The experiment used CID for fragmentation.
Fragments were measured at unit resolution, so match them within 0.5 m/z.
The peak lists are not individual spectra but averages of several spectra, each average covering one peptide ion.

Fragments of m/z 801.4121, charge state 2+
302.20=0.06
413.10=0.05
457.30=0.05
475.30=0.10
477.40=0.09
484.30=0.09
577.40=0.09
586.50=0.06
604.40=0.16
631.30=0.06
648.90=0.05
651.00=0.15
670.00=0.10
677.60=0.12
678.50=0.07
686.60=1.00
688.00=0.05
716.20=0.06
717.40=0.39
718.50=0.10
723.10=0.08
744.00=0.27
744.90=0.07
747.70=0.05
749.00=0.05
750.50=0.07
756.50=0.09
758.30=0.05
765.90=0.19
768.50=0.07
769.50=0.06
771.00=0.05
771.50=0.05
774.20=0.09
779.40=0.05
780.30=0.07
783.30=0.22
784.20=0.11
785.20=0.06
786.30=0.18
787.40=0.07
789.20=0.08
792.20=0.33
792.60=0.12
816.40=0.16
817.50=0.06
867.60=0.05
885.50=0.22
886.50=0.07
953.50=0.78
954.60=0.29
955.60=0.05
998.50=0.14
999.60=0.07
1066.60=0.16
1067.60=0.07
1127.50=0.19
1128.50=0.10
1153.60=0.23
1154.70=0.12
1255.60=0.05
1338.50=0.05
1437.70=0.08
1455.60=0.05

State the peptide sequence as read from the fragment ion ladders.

Precursor m/z 801.4121, charge 2+, neutral mass 1600.810 Da.

y ladder, starting at 19.018 for water plus a proton, read from the C-terminus:
y(n) 475.30: +456.28 = a gap that this step does not resolve
y(n) 604.40: +129.10 = E
y(n) 717.40: +113.00 = L/I
y(n) 816.40: +99.00 = V
y(n) 953.50: +137.10 = H
y(n) 1066.60: +113.10 = L/I
y(n) 1153.60: +87.00 = S
Intact peptide (MH+) less the final y ion: 448.22 = a gap that this step does not resolve

Starting from a proton (1.007), the b series reads from the N-terminus:
b(n) 302.20: +301.19 = tentatively D + W, order unknown
b(n) 786.30: +484.10 = a gap that this step does not resolve
b(n) 885.50: +99.20 = V
b(n) 998.50: +113.00 = L/I
b(n) 1127.50: +129.00 = E
b(n) 1255.60: +128.10 = K/Q
b(n) 1455.60: +200.00 = tentatively A + E, or C + P, or L/I + S, or T + V, order unknown
Spacing between the final b ion and MH+ minus water: 128.21 = K/Q

From b 302.20, y 1153.60 and the neutral mass: 147.02 = F

Putting the steps together: [301.19 Da]FSLHVLE(K/Q)[200.00 Da](K/Q). This is not a full sequence. L is written for L/I.

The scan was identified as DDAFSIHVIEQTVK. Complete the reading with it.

Gap 301.19 -> DDA (301.091)
Gap 200.00 -> TV (200.116)
Calculated mass 1600.810 Da; observed 1600.810 Da.

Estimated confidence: very high, 99%
Labelled peaks:
b3: 302.20
y4-H2O: 457.30
y4: 475.30
y8++: 477.40
y10++: 577.40
y5: 604.40
b6-H2O: 631.30
y11++: 651.00
y12-H2O++: 677.60
y12++: 686.60
y6: 717.40
y6 M+1: 718.50
y13++: 744.00
a7: 758.30
b7: 786.30
b7 M+1: 787.40
p-H2O++: 792.20
y7: 816.40
y7 M+1: 817.50
b8: 885.50
b8 M+1: 886.50
y8: 953.50
y8 M+1: 954.60
b9: 998.50
b9 M+1: 999.60
y9: 1066.60
y9 M+1: 1067.60
b10: 1127.50
b10 M+1: 1128.50
y10: 1153.60
y10 M+1: 1154.70
b11: 1255.60
b13-H2O: 1437.70
b13: 1455.60